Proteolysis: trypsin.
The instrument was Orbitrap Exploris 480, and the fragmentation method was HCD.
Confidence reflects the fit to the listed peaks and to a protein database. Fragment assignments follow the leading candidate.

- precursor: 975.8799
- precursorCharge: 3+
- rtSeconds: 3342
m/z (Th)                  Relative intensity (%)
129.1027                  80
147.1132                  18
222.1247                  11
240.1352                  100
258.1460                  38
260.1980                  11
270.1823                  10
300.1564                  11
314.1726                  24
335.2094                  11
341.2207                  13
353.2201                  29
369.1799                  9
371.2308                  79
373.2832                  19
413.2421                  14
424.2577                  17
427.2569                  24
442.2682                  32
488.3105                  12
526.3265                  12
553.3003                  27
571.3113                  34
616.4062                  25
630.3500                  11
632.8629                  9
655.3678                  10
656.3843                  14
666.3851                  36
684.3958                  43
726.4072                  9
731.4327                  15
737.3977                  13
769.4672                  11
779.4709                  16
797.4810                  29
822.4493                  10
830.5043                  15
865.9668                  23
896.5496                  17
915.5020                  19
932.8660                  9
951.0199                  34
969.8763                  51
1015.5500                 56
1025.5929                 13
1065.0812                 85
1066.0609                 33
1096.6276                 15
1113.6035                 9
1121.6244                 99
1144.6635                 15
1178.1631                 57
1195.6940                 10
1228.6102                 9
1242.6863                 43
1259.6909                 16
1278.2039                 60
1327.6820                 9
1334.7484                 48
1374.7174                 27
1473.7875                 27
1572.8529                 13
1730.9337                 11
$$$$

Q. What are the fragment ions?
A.
129.1027	y1-H2O
147.1132	y1
240.1352	b2-H2O
258.1460	b2
260.1980	y2
270.1823	internal AVV
300.1564	internal VEA
314.1726	internal LAE
353.2201	b3-H2O
371.2308	b3
373.2832	y3
413.2421	internal IVEA
424.2577	b4-H2O
427.2569	internal LAEI
442.2682	b4
488.3105	y4
553.3003	b5-H2O
571.3113	b5
616.4062	y5
630.3500	y11++
632.8629	b12-H2O++
666.3851	b6-H2O
684.3958	b6
731.4327	y6
737.3977	y13++
779.4709	b7-H2O
797.4810	b7
822.4493	y15++
830.5043	y7
865.9668	y16++
896.5496	b8
915.5020	y17++
932.8660	y26+++
951.0199	y18++
969.8763	parent-H2O+++
1015.5500	y19++
1025.5929	b9
1065.0812	y20++
1096.6276	b10
1121.6244	y21++
1144.6635	y10
1178.1631	y22++
1195.6940	b11
1242.6863	y23++
1259.6909	y11
1278.2039	y24++
1334.7484	y25++
1374.7174	y12
1473.7875	y13
1572.8529	y14
1730.9337	y16

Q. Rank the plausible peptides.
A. EKLAEIIVEAVSAVVDDEGKVDKDLIK - 99%